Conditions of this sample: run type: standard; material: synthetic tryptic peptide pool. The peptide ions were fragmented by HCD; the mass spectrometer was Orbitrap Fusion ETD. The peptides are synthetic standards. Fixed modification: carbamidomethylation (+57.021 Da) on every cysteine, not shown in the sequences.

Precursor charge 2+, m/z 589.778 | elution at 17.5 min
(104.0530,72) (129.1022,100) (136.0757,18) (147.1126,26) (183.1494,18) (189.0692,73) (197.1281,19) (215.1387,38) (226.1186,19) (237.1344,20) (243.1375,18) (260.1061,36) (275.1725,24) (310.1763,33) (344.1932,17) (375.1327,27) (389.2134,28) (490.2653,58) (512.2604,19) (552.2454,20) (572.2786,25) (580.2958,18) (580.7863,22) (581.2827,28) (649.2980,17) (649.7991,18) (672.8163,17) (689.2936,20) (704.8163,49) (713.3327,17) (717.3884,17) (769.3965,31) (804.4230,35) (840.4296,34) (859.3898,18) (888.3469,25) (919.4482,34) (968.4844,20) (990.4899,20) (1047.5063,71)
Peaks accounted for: 104.0530 -> M immonium, 189.0692 -> b2, 197.1281 -> int(IT-H2O), 215.1387 -> int(IT), 260.1061 -> b3, 275.1725 -> y3, 344.1932 -> int(TNK), 375.1327 -> b4, 389.2134 -> y4, 490.2653 -> y5, 689.2936 -> b7, 717.3884 -> y7, 804.4230 -> y8, 919.4482 -> y9, 990.4899 -> y10, 1047.5063 -> y11
Top candidate: MGADSNITNKAG
How sure: 99%
Formula: C46H79N15O19S
Monoisotopic mass: 1177.5397 Da
Cleavages seen: 8 of 11
Measured neutral mass: 1177.541 Da
Residues the ladder does not order: N6-I7, K10-G12